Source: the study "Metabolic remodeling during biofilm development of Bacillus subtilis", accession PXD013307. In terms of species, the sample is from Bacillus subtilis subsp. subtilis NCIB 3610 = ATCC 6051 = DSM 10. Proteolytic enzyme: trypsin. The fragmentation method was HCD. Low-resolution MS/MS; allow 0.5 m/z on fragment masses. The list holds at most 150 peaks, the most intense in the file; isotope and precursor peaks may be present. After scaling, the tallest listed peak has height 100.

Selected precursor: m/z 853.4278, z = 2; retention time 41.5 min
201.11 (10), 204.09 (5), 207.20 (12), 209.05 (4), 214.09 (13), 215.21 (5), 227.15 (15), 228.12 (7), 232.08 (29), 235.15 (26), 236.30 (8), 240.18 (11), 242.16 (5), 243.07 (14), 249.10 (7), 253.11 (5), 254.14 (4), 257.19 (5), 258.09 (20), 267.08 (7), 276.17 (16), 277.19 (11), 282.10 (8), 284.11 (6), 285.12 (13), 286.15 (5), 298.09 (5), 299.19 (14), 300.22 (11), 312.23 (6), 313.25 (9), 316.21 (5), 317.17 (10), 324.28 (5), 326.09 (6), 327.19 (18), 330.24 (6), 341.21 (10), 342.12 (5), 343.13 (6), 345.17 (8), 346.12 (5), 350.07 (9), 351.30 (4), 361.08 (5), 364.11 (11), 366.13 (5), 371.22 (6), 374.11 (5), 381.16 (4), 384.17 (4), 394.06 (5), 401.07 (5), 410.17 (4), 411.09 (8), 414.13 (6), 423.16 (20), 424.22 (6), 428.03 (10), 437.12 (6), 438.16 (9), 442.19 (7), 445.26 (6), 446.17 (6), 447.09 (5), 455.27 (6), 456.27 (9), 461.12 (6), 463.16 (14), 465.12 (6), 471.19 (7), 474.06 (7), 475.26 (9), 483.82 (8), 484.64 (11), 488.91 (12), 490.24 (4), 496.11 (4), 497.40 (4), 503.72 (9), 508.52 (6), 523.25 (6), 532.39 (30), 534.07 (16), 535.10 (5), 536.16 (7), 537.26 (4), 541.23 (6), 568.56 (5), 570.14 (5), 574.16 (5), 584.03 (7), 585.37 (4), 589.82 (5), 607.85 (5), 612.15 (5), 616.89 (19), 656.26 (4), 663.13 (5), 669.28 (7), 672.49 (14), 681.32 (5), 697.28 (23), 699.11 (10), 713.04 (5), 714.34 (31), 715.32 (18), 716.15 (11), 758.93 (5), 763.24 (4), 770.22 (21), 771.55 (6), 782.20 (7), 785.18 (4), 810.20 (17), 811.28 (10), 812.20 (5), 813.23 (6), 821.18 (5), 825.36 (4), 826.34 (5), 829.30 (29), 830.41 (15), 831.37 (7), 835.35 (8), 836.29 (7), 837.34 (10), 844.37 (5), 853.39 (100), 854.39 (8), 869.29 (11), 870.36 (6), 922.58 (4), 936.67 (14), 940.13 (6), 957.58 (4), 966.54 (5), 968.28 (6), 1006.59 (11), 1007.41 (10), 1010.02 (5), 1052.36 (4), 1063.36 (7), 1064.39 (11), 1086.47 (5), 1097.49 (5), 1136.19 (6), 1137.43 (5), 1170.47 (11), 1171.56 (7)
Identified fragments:
276.17 y2 +EK
423.16 y3 +F
536.16 y4 +I
699.11 y5 +Y
770.22 y6 +A
869.29 y7 +V
1006.59 y8 +H
616.89 y10^2 +PE
232.08 b3 +SGS
345.17 b4 +L
474.06 b5 +E
837.34 b8 +PEH
1170.47 b11 +VAY
214.09 b3-H2O
327.19 b4-H2O
456.27 b5-H2O
204.09 a3
446.17 a5
844.37 p-H2O^2
424.22 y3 M+1
870.36 y7 M+1
1171.56 b11 M+1
Sequence: SGSLEPEHVAYIFEK
Estimated probability: 0.99
Other candidates: nothing close
Molecular formula: C78H116N18O25; Matched intensity: 19%; Bonds covered: 10 of 14; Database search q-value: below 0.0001; Residues the ladder does not order: S1-S3, P6-E7, E14-K15